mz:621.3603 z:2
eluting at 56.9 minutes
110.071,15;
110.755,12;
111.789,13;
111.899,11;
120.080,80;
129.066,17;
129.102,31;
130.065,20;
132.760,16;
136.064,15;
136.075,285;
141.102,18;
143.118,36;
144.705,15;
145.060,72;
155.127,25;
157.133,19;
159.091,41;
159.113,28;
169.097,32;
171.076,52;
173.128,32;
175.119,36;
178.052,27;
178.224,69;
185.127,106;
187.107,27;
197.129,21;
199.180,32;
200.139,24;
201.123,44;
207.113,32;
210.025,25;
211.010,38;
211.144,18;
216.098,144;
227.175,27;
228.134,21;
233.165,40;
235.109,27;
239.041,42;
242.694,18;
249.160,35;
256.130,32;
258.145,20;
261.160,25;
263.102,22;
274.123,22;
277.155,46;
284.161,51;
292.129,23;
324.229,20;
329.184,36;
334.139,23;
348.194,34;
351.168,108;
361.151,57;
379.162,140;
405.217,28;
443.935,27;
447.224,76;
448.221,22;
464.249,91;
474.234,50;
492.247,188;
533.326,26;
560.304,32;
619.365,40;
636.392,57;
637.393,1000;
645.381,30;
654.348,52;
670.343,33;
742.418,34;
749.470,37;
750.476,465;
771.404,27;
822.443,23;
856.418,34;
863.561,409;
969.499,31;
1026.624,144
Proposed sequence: SGAYLIPLLER(+10.01)
Posterior probability: 99%
Alternative assignments: none close
Monoisotopic mass: 1240.7055 Da
Precursor mass error: +0.4 ppm
Matched intensity: 67%
Backbone bonds with an ion: 6 of 10
From protein: Probable ATP-dependent RNA helicase DDX6 (DDX6, P26196)
Position in protein: 147-157
Species: Homo sapiens
Order not shown by the fragments: S1-G2, P7-E10
Peak assignments:
ion	m/z
y1	185.13
y5	637.39
y6	750.48
y7	863.56
y8	1026.62
b2	145.06
b3	216.10
b4	379.16
b5	492.25
b4-H2O	361.15
b5-H2O	474.23
a4	351.17
a5	464.25
GA internal	129.07
LI-CO internal	199.18
AY-CO internal	207.11
IP internal	211.14
LI internal	227.18
AY internal	235.11
YL-CO internal	249.16
YL internal	277.16
GAY internal	292.13
LIP internal	324.23
AYL internal	348.19
GAYL internal	405.22
imm Y	136.08

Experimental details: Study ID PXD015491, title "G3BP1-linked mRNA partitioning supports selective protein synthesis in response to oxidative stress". Biological source: Homo sapiens. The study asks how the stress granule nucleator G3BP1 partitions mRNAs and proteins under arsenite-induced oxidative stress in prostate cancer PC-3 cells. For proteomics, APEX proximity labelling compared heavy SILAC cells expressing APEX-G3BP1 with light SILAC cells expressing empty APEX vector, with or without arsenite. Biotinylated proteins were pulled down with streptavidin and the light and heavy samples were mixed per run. enzyme=trypsin. Fragmentation was carried out by HCD, with Orbitrap Fusion Lumos as the instrument.